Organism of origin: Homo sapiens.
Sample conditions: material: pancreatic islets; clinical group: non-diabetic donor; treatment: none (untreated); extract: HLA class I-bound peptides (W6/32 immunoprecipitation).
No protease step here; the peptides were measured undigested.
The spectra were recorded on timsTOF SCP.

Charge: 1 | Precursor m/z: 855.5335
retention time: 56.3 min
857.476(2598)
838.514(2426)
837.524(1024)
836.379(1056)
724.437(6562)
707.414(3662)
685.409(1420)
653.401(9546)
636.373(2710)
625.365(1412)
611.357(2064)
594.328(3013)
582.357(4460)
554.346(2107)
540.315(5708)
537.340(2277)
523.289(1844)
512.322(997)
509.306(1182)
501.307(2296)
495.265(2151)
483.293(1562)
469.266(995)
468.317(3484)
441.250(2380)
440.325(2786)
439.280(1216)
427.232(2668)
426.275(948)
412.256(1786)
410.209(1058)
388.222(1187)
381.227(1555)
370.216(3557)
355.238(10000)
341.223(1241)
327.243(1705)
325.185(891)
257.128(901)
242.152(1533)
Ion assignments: 388.222 is y4, 501.307 is y5 +I, 685.409 is y7 +AL, 242.152 is b3 +AVA, 355.238 is b4 +L, 468.317 is b5 +I, 582.357 is b6 +N, 653.401 is b7 +A, 724.437 is b8 +A, 370.216 is y4-H2O, 636.373 is b7-NH3, 707.414 is b8-NH3, 327.243 is a4, 440.325 is a5, 837.524 is parent-H2O, 838.514 is parent-NH3, 257.128 is internal NAA, 341.223 is internal LIN, 412.256 is internal ALIN
Potential peptides:
1) AVALINAAI | 99%
Mods: none
Elemental formula: C39H70N10O11
Monoisotopic mass: 854.5226 Da
Backbone bonds with an ion: 7 of 8
Source protein: Ras GTPase-activating-like protein IQGAP1 (IQGAP1, P46940)
Position in protein: 391-399
Taxon: Homo sapiens
Measured neutral mass: 854.526 Da
Order not fixed by the main ion series: A1-V2